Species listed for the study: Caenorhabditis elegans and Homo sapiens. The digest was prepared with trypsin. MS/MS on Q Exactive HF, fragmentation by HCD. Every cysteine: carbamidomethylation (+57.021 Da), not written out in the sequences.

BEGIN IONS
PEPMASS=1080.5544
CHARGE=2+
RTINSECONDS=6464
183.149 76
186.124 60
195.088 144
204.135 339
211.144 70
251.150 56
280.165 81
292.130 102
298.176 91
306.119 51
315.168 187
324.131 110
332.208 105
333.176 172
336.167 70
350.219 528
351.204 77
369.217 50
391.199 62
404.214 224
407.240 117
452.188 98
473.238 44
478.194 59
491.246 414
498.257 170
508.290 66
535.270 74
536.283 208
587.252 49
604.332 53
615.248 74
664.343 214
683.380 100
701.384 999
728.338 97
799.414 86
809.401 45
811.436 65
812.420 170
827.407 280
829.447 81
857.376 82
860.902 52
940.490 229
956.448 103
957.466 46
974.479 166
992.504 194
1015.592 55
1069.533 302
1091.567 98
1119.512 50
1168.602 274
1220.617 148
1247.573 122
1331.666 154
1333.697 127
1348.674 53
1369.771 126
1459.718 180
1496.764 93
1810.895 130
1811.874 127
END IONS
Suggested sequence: VLHGEQYIEVYQPLSAEGK
Confidence: 99%
Other possibilities: none
Elemental formula: C98H150N24O31
Calculated monoisotopic mass: 2159.0899 Da
Mass error: +2.0 ppm
Bond coverage: 16 of 18
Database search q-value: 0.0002
Protein: MaoC-like domain-containing protein (maoc-1, Q19058)
Taxon: Caenorhabditis elegans
Measured neutral mass: 2159.094 Da
Peak annotations:
- 183.149: internal PL-CO
- 186.124: y2-H2O
- 195.088: internal HG
- 204.135: y2
- 211.144: internal PL
- 251.150: internal LH
- 280.165: internal PLS-H2O
- 292.130: internal QY
- 298.176: internal PLS
- 306.119: internal HGE-H2O
- 315.168: y3-H2O
- 324.131: internal HGE
- 332.208: b3-H2O
- 333.176: y3
- 350.219: b3
- 391.199: internal VYQ
- 404.214: y4
- 407.240: b4
- 452.188: internal HGEQ
- 473.238: y5-H2O
- 478.194: internal GEQY
- 491.246: y5
- 498.257: internal PLSAE
- 508.290: a5
- 535.270: b9 2+
- 536.283: b5
- 604.332: y6
- 664.343: b6
- 683.380: y7-H2O
- 701.384: y7
- 799.414: a7
- 809.401: b7-H2O
- 811.436: y8-H2O
- 812.420: y8-NH3
- 827.407: b7
- 829.447: y8
- 940.490: b8
- 974.479: y17 2+
- 992.504: y9
- 1069.533: b9
- 1091.567: y10
- 1168.602: b10
- 1220.617: y11
- 1331.666: b11
- 1333.697: y12
- 1459.718: b12
- 1496.764: y13
- 1810.895: y16